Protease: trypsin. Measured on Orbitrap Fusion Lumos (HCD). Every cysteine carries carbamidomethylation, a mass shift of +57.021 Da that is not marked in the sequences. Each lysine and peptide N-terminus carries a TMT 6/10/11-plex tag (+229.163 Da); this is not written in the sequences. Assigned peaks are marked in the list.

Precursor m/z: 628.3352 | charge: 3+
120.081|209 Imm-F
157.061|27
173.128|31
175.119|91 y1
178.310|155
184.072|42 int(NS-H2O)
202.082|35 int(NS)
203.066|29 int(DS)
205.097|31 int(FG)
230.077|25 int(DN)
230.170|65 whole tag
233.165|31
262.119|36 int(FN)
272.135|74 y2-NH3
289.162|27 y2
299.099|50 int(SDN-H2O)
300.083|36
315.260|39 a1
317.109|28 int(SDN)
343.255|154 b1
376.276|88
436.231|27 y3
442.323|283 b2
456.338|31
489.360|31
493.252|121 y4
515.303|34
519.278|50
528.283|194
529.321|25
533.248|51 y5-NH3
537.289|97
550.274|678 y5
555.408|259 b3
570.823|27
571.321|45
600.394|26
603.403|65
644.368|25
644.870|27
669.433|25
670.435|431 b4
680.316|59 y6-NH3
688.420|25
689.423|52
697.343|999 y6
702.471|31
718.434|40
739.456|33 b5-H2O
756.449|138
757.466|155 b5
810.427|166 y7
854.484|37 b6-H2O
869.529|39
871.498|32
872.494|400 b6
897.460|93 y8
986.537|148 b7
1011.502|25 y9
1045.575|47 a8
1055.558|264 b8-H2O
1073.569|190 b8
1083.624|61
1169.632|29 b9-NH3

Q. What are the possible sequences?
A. IVLDSDNSLFGGFNR
Certainty: 99%
Not ruled out: none

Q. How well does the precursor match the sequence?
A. The deviation from the calculated m/z of 628.3335 is +2.7 ppm.

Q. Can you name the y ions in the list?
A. y1, y2, y3, y4, y5, y6, y7, y8 and y9.

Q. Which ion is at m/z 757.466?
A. The peak at m/z 757.466 comes from b5, that is, the first 5 residues (IVLDS), charge 1+.

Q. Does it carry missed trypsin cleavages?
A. No, none.